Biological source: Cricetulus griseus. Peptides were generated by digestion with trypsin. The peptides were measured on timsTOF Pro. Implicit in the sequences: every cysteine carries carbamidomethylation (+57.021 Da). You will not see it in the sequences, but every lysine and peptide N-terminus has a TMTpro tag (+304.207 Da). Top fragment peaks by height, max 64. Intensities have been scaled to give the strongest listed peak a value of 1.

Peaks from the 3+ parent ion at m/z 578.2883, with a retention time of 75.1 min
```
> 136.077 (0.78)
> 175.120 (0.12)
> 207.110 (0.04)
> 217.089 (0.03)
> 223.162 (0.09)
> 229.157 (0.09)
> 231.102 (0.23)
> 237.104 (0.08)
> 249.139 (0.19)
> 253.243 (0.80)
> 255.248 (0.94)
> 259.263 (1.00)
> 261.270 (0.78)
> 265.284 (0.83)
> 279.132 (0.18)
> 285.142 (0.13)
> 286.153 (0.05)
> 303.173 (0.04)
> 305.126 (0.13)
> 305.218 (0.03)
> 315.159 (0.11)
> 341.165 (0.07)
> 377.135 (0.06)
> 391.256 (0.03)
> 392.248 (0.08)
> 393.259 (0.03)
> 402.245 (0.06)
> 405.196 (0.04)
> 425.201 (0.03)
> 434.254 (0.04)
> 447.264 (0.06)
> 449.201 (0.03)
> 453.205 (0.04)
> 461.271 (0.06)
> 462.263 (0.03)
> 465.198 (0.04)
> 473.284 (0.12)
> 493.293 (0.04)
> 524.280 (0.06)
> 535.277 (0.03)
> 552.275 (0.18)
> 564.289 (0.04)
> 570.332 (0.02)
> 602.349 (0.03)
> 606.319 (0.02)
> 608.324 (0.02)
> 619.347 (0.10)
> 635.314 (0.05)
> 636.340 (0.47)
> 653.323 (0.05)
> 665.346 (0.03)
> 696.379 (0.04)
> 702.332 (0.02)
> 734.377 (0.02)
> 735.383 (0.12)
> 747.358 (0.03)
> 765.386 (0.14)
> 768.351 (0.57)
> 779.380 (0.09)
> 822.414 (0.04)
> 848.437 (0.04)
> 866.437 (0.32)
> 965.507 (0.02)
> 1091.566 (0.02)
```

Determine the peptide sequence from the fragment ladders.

Charge 3+ and m/z 578.2883 put the neutral mass of the precursor at 1731.843 Da.

Start at 19.018 (water plus a proton) and follow the y series from the C-terminus:
y1 175.120: +156.102 = R
y2 303.173: +128.053 = Q
y3 402.245: +99.072 = V
y4 473.284: +71.039 = A
y5 636.340: +163.056 = Y
y6 765.386: +129.046 = E
y7 866.437: +101.051 = T
y8 965.507: +99.070 = V
Between the last y ion and the whole peptide (MH+): 767.34 = a gap, not read here

b ions, from the N-terminus, starting at a proton (1.007):
b1 392.248: +391.241 = S with the terminal +304.21
b2 552.275: +160.027 = C(+57.02)
b3 653.323: +101.048 = T
b4 768.351: +115.028 = D

Spectrum assigned to SCTDVTEYAVQR (calc. 1731.842 Da).

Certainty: almost certain, 99%
Fragment ions: Imm-Y (136.077), y1 (175.120), y2-NH3 (286.153), y2 (303.173), b1 (392.248), y3 (402.245), y7-NH3^2 (425.201), internal-TEYA (465.198), y4 (473.284), a2 (524.280), b2 (552.275), b3-H2O (635.314), y5 (636.340), b3 (653.323), y6 (765.386), b4 (768.351), y7-H2O (848.437), y7 (866.437), y8 (965.507)